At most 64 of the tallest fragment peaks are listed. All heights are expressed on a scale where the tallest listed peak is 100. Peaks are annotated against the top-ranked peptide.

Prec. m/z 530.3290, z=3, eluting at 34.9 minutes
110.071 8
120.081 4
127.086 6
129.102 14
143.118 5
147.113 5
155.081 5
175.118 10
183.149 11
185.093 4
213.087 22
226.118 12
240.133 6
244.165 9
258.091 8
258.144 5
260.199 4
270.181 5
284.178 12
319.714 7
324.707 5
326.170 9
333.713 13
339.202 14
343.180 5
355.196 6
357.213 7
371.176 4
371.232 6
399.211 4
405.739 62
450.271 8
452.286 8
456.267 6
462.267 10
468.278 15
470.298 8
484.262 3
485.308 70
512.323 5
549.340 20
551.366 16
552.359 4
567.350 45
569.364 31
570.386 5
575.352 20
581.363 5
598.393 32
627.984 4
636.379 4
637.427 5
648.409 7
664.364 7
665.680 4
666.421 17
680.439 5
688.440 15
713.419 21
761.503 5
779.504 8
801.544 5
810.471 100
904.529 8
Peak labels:
147.113: y1 +K
260.199: y2 +L
485.308: y4 +PQ
598.393: y5 +I
713.419: y6 +D
357.213: y6^2
810.471: y7 +P
405.739: y7^2
258.144: b2 +EK
371.232: b3 +I
470.298: b4 +V
569.364: b5 +V
666.421: b6 +P
333.713: b6^2
779.504: b7 +I
129.102: y1-H2O
468.278: y4-NH3
581.363: y5-NH3
240.133: b2-H2O
452.286: b4-H2O
648.409: b6-H2O
324.707: b6-H2O^2
185.093: internal-PD-CO
213.087: internal-PD
226.118: internal-PQ
326.170: internal-IPD
339.202: internal-IPQ
664.364: internal-PDIPQL
Matches:
* EKIVVPIPDIPQLK (0.99)
Formula: C75H129N17O20; Precursor error: +3.3 ppm; Matched intensity: 63%; Cleavages seen: 11 of 13; Protein's organism: Akkermansia muciniphila; Precursor neutral mass: 1587.965 Da; Order not shown by the fragments: E1-K2, P11-Q12

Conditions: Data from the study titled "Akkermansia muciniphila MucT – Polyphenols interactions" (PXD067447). The sample material stems from Akkermansia muciniphila ATCC BAA-835. Recorded for this sample: strain: MucT (ATCC BAA-835); material: cells; medium: basal medium; treatment: vehicle control; time: 21 h. The digestion used trypsin. Fragmentation: HCD; instrument: Orbitrap Exploris 480.